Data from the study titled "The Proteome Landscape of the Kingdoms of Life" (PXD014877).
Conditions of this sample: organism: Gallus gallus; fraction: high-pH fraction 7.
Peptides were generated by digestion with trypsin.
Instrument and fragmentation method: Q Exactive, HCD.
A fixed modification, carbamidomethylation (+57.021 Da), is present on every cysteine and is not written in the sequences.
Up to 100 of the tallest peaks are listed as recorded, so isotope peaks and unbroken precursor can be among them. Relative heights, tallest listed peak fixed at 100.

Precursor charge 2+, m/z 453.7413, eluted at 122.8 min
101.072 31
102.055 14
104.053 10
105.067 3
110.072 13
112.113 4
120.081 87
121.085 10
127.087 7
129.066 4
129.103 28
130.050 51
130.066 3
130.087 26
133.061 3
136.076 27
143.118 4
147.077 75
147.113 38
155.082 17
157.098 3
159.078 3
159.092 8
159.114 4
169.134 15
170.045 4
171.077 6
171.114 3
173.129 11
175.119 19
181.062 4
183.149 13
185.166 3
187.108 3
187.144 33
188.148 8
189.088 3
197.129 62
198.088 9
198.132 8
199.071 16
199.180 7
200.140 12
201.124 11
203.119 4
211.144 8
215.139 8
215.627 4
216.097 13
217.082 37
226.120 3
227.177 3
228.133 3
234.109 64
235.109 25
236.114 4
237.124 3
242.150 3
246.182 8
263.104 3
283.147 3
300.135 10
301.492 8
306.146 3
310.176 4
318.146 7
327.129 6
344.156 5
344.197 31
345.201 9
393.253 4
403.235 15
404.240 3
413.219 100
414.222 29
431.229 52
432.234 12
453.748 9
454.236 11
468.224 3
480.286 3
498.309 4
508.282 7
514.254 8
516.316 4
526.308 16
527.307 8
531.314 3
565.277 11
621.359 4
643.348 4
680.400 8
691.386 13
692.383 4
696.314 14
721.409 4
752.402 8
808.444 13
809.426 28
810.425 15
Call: PGMLDFVK (high, 95%)
Mods: none | Precursor error: -0.0 ppm | Matched intensity: 21% | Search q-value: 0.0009 | From protein: Enoyl-CoA delta isomerase 2 (ECI2, A0A8V0YAB8) | Species: Gallus gallus | Precursor neutral mass: 905.468 Da
Peak annotations: 104.053 is M immonium | 120.081 is F immonium | 121.085 is F immonium M+1 | 127.087 is a2 | 129.103 is y1-H2O | 130.087 is y1-NH3 | 147.113 is y1 | 155.082 is b2 | 246.182 is y2 | 393.253 is y3 | 508.282 is y4 | 621.359 is y5 | 752.402 is y6 | 809.426 is y7 | 810.425 is y7 M+1